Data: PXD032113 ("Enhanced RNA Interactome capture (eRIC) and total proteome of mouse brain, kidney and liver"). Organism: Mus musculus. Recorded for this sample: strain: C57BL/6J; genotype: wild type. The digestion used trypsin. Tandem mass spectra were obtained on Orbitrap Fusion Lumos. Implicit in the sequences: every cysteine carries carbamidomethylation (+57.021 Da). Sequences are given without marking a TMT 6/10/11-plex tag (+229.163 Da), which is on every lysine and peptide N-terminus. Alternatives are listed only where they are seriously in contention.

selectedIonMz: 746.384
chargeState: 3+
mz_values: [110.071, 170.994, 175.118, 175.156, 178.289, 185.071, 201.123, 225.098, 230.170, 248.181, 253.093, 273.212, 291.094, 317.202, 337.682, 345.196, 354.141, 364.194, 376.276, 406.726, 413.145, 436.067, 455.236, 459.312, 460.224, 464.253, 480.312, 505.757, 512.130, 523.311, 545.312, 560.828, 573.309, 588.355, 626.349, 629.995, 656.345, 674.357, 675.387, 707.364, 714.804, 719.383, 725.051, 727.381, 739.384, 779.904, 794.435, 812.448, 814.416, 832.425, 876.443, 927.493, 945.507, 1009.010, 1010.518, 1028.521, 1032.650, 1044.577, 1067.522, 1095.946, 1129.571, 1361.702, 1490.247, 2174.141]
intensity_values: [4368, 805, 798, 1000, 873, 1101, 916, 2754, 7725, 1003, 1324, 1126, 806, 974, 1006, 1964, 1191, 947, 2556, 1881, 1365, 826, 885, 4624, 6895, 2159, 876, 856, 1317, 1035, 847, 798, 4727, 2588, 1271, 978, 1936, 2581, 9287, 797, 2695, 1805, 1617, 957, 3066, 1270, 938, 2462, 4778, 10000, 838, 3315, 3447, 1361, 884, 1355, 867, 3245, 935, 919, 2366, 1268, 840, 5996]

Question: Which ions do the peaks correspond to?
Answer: y1 +K (376.276); y2 +M[Oxidation] (523.311); y4 +SE (739.384); y5 +H (876.443); b1 +D (345.196); b2 +D (460.224); b3 +I (573.309); b4 +T (674.357); b6 +AS (832.425); b7 +L (945.507); b8 +V (1044.577); b11 +TTD (1361.702); y2-CH4SO (459.312); y3-CH4SO (588.355); y4-CH4SO (675.387); y5-CH4SO (812.448); y7-CH4SO (1028.521); y8-CH4SO (1129.571); b4-H2O (656.345); b5-H2O (727.381); b6-H2O (814.416); b7-H2O (927.493); a1 (317.202); a3 (545.312); parent-CH4SO³⁺ (725.051); SL internal (201.123); HS internal (225.098); DH internal (253.093); TDH internal (354.141); immonium H (110.071); tag ion (230.170)

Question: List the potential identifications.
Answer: DDITASLVTTDHSEM[Oxidation]K, 0.99

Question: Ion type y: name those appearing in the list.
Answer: y1, y2, y4 and y5.